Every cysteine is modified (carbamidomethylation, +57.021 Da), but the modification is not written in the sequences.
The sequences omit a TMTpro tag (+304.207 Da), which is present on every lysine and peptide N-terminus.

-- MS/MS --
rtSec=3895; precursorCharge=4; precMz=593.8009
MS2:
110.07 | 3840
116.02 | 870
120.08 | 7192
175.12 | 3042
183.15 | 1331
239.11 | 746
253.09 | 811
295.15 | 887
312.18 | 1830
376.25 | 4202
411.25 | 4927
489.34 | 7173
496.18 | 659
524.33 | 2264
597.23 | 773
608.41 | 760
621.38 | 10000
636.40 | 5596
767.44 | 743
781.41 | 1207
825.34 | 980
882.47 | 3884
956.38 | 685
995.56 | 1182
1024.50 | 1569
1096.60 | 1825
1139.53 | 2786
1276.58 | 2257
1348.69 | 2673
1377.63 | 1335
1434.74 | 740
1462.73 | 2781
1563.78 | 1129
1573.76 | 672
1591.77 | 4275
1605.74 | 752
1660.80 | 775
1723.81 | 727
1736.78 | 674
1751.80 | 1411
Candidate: ALFMDITHDNECPIVHR [secure]
PTMs: only the fixed ones; Molecular formula: C97[13C]7H163N27[15N]2O30S2; Precursor error: +0.3 ppm; Share of listed intensity explained: 94%; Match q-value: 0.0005; Protein match: Glycogen debranching enzyme (Agl, A6HVA9); Location: 619-635; Species: Rattus norvegicus; Measured neutral mass: 2371.174 Da; Order not shown by the fragments: none
Assigned peaks: immonium H at 110.07 | immonium F at 120.08 | y1 at 175.12 | TH internal at 239.11 | HD internal at 253.09 | y2-NH3 at 295.15 | y2 at 312.18 | b1 at 376.25 | y3 at 411.25 | b2 at 489.34 | HDNE internal at 496.18 | y4 at 524.33 | a3 at 608.41 | y5 at 621.38 | b3 at 636.40 | b4 at 767.44 | y6 at 781.41 | b5 at 882.47 | b6 at 995.56 | y8 at 1024.50 | b7 at 1096.60 | y9 at 1139.53 | y10 at 1276.58 | b9 at 1348.69 | y11 at 1377.63 | a10 at 1434.74 | b10 at 1462.73 | a11 at 1563.78 | b11-H2O at 1573.76 | b11 at 1591.77 | y13 at 1605.74 | a12 at 1723.81 | y14 at 1736.78 | b12 at 1751.80

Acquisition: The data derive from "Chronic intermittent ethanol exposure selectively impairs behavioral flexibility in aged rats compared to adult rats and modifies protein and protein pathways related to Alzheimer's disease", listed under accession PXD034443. The biological material was derived from Rattus norvegicus. Conditions of this sample: material: hippocampus; time: aged (70 weeks old at start); tmt mix: ethanol gavage and water gavage rats; fraction: 3. Peptides were produced with trypsin as the protease. Spectra from Q Exactive HF.